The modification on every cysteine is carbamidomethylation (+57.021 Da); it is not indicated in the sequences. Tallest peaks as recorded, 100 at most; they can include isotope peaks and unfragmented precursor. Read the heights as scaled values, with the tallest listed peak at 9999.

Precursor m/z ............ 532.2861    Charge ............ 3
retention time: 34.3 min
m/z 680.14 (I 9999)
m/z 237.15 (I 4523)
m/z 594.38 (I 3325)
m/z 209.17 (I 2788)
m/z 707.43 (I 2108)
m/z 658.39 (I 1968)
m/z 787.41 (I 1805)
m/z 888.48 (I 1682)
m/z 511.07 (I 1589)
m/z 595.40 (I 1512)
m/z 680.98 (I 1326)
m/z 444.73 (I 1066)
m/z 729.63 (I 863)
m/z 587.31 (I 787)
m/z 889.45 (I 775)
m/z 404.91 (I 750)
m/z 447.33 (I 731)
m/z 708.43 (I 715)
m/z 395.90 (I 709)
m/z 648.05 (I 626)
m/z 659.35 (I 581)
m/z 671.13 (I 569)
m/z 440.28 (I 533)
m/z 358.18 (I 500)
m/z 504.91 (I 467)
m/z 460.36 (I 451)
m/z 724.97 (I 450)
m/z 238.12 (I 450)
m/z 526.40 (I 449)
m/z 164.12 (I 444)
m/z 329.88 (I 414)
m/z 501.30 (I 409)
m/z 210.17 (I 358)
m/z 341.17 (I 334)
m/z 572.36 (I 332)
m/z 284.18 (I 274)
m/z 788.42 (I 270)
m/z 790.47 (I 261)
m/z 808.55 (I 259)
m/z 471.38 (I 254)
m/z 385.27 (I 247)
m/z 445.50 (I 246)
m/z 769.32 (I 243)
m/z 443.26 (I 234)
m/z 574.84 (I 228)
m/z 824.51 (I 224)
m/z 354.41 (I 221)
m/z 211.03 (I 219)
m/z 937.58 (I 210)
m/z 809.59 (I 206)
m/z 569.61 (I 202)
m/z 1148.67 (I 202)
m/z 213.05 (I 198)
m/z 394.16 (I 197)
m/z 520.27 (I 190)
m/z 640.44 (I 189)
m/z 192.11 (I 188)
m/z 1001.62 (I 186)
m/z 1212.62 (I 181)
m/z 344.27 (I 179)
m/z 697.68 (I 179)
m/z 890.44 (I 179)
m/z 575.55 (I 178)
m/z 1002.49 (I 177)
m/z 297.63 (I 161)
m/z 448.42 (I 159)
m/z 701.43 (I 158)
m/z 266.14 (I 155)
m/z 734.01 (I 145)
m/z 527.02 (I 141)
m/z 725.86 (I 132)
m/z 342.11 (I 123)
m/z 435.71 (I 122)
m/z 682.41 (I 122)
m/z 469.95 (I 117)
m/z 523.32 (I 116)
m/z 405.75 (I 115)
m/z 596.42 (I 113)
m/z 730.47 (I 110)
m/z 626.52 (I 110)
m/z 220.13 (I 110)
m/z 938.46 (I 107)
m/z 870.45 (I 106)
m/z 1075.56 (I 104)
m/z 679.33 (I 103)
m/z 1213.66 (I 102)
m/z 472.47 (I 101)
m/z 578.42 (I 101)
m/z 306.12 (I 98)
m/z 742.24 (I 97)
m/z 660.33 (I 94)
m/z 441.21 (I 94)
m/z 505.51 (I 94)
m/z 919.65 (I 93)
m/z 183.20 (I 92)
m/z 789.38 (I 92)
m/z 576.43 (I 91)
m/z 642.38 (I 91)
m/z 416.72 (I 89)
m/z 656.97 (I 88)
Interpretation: HVPIFITEAM[Oxidation]VGHK, 0.99
Formula: C73H115N19O19S; Calculated monoisotopic mass: 1593.8337 Da; Mass error: +1.7 ppm; From protein: Small ribosomal subunit protein uS19 (rpsS, U1GDL4); Position in protein: 57-70; Neutral mass: 1593.836 Da; Residues the ladder does not order: P3-I4
Annotated peaks: 680.14 y12 2+; 237.15 b2; 594.38 b5; 209.17 a2; 707.43 b6; 658.39 y6; 787.41 y7; 888.48 y8; 595.40 b5 M+1; 444.73 y8 2+; 729.63 y13 2+; 587.31 y5; 889.45 y8 M+1; 404.91 b7 2+; 447.33 b4; 708.43 b6 M+1; 659.35 y6 M+1; 440.28 y4; 504.91 b9 2+; 460.36 b8-H2O 2+; 724.97 b13 2+; 329.88 y6 2+; 501.30 y9 2+; 341.17 y3; 284.18 y2; 788.42 y7 M+1; 790.47 b7-H2O; 808.55 b7; 574.84 y10 2+; 354.41 b6 2+; 937.58 b8; 1148.67 y10; 448.42 b4 M+1; 938.46 b8 M+1; 441.21 y4 M+1

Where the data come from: The sample analysed here came from Cutibacterium granulosum DSM 20700. Digest: trypsin. Data were collected with CID fragmentation on Orbitrap Fusion Lumos. Fragment m/z values are accurate only to about 0.5.